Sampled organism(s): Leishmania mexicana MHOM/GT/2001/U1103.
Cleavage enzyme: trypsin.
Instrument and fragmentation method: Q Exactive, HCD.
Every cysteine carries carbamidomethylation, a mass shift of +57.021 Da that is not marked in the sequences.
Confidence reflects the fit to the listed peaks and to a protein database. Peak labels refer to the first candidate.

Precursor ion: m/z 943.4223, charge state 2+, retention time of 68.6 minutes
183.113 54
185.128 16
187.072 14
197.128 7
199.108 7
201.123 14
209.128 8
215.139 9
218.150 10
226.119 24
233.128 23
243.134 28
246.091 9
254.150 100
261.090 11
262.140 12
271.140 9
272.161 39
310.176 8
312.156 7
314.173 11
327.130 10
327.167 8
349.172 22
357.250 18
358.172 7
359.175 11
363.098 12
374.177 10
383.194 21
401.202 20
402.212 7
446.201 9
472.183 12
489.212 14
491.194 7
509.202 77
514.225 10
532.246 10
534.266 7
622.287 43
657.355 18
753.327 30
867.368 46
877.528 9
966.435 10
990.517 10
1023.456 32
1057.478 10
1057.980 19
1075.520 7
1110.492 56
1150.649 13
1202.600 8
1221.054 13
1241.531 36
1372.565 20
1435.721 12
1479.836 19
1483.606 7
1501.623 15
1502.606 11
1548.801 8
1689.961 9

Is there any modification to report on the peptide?
No reportable modification.

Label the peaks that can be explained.
b3-H2O 254.15, y4 509.20, y10 1110.49, b2-H2O 183.11, y7 867.37, y5 622.29, b3 272.16, y11 1241.53, y9 1023.46, y6 753.33, internal IE 243.13, y3 349.17, internal SAIE 401.20, y12 1372.57, internal AI 185.13, y13 1501.62, b2 201.12, y2 262.14, internal CSD 363.10, internal EM 261.09, internal NML 359.18, internal AIE 314.17, y8 966.44, internal IEM 374.18, internal IE-CO 215.14, internal NM 246.09, internal GVN 271.14, internal SGVN 358.17, y4-H2O 491.19, y13-H2O 1483.61

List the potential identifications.
LSAIEMMSGVNMLCSDK
Estimated probability: 90%

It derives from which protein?
Plasma membrane ATPase (LMXM_18_1520, E9ART6), residues 336 to 352 (shared; other genes: 1).